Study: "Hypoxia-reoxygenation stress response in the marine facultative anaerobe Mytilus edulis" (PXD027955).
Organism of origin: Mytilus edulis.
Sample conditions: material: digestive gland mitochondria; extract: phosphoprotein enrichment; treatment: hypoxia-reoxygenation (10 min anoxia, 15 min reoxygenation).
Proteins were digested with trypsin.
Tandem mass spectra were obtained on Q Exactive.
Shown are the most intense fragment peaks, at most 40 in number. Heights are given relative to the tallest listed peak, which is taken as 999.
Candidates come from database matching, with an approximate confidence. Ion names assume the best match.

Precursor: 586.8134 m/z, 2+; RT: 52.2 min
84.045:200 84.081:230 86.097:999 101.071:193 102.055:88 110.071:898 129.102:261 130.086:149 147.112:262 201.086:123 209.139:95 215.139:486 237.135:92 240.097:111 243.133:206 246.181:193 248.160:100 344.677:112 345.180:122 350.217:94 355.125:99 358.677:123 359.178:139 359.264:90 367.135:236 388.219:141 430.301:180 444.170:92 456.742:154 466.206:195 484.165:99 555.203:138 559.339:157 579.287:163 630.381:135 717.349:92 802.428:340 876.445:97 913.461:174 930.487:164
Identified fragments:
y_1 147.112
y_2 246.181
y_3 359.264
y_4 430.301
y_5 559.339
y_6 630.381
y_8 802.428
y_9 930.487
b_2 243.133
y_1-18 129.102
y_1-17 130.086
y_9-17 913.461
y_9-18^2 456.742
a_2 215.139
internal AE 201.086
E-18 immonium 84.045
K-17 immonium 84.081
L/I immonium 86.097
Q immonium 101.071
E immonium 102.055
Leading candidate: IEQGDAEAIVK
How sure: 99%
Modifications: none | Monoisotopic mass: 1171.6085 Da | Precursor error: +3.2 ppm | Backbone bonds with an ion: 8 of 10 | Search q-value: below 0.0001 | From protein: Inorganic pyrophosphatase (MEDL_43869, A0A8S3TC42) | Residues: 271-281 | Precursor neutral mass: 1171.612 Da